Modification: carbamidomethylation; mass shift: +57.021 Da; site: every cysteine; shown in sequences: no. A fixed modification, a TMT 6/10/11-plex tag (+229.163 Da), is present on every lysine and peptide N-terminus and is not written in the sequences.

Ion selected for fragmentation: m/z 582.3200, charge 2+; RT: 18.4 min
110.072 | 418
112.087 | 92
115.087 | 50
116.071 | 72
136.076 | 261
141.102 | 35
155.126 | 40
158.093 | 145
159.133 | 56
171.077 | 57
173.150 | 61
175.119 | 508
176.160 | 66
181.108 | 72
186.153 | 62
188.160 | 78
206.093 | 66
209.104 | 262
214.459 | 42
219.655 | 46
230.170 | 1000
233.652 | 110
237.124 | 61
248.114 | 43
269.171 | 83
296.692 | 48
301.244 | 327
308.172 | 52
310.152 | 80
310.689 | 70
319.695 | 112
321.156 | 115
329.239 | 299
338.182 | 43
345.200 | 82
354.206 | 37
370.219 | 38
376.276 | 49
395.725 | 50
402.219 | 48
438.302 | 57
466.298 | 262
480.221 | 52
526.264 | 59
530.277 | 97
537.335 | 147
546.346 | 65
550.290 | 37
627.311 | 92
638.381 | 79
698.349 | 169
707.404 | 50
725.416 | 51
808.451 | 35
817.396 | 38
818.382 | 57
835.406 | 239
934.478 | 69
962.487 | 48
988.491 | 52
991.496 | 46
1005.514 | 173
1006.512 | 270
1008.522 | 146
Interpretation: VHATSTYR (90%)
Formula: C48[13C]4H83N14[15N]O15
Mass error: -3.7 ppm
Share of listed intensity explained: 68%
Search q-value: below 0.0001
Species: Mus musculus
Residues the ladder does not order: none
Fragment annotation:
110.072 | 418 [imm H]
112.087 | 92 [imm R-NH3]
115.087 | 50 [?]
116.071 | 72 [?]
136.076 | 261 [imm Y]
141.102 | 35 [?]
155.126 | 40 [?]
158.093 | 145 [y1-NH3+]
159.133 | 56 [?]
171.077 | 57 [?]
173.150 | 61 [?]
175.119 | 508 [y1+]
176.160 | 66 [?]
181.108 | 72 [HA-CO internal]
186.153 | 62 [?]
188.160 | 78 [?]
206.093 | 66 [?]
209.104 | 262 [HA internal]
214.459 | 42 [?]
219.655 | 46 [?]
230.170 | 1000 [tag ion]
233.652 | 110 [?]
237.124 | 61 [?]
248.114 | 43 [?]
269.171 | 83 [?]
296.692 | 48 [?]
301.244 | 327 [a1+]
308.172 | 52 [?]
310.152 | 80 [HAT internal]
310.689 | 70 [b4-H2O++]
319.695 | 112 [b4++]
321.156 | 115 [y2-NH3+]
329.239 | 299 [b1+]
338.182 | 43 [y2+]
345.200 | 82 [?]
354.206 | 37 [b5-H2O++]
370.219 | 38 [?]
376.276 | 49 [?]
395.725 | 50 [?]
402.219 | 48 [?]
438.302 | 57 [a2+]
466.298 | 262 [b2+]
480.221 | 52 [?]
526.264 | 59 [y4+]
530.277 | 97 [?]
537.335 | 147 [b3+]
546.346 | 65 [?]
550.290 | 37 [?]
627.311 | 92 [y5+]
638.381 | 79 [b4+]
698.349 | 169 [y6+]
707.404 | 50 [b5-H2O+]
725.416 | 51 [b5+]
808.451 | 35 [b6-H2O+]
817.396 | 38 [y7-H2O+]
818.382 | 57 [y7-NH3+]
835.406 | 239 [y7+]
934.478 | 69 [?]
962.487 | 48 [?]
988.491 | 52 [?]
991.496 | 46 [?]
1005.514 | 173 [?]
1006.512 | 270 [?]
1008.522 | 146 [?]

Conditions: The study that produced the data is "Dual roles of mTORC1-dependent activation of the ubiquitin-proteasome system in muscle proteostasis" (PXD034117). Sample origin: Mus musculus. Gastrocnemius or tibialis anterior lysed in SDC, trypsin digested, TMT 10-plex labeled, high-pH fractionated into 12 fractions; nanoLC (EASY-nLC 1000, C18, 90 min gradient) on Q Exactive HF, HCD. Sample conditions: material: skeletal muscle. Digest: trypsin. The data come from Q Exactive HF.